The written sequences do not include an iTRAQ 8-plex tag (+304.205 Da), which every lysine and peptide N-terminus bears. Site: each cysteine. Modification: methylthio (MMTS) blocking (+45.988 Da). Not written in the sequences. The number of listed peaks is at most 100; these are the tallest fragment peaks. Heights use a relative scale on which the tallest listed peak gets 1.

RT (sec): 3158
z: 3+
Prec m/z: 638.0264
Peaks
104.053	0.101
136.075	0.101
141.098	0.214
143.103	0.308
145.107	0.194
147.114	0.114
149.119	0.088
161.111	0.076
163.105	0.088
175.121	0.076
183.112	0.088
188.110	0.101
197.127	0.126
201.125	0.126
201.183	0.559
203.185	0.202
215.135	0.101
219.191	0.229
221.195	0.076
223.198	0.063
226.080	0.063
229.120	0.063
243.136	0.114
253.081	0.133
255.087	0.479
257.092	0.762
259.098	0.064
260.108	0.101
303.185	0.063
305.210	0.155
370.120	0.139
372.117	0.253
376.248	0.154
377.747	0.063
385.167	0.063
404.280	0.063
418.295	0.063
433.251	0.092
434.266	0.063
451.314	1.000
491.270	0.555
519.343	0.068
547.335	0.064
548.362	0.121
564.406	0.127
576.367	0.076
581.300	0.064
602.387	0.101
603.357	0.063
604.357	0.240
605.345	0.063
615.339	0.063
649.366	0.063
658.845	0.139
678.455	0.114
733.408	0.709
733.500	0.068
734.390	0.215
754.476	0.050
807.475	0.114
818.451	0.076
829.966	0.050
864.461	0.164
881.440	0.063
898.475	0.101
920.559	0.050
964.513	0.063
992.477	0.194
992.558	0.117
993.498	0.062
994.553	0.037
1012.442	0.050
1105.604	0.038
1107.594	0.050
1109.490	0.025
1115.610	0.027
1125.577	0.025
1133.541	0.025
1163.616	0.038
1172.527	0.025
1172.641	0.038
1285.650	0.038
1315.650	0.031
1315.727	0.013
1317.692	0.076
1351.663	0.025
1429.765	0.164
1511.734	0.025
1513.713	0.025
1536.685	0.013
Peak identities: y1 at 451.31, y2 at 564.41, y3 at 678.46, y4 at 807.48, y5 at 920.56, b1 at 376.25, b2 at 491.27, b3 at 604.36, b4 at 733.41, b5 at 864.46, b7 at 1105.60, a3 at 576.37, imm M at 104.05, cleaved tag at 305.21
Putative peptide: ADLEMQIENLK [99%]
Formula: C69[13C]14H142N20[15N]2O26S
Theoretical neutral mass: 1911.0597 Da
Mass error: -1.2 ppm
Explained intensity: 31%
Backbone bonds with an ion: 10 of 10
From protein: Keratin, type I cytoskeletal 17 (KRT17, Q04695)
Protein's organism: Homo sapiens
Observed mass: 1911.057 Da
Order not shown by the fragments: none

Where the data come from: Origin (species): Homo sapiens. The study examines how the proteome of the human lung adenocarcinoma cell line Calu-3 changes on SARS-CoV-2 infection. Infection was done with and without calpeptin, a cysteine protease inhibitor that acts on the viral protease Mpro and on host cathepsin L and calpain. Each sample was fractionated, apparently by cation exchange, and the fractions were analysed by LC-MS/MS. Sample details: strain: Calu-3; material: cells. Proteins were proteolysed with trypsin. Instrument: TripleTOF 5600.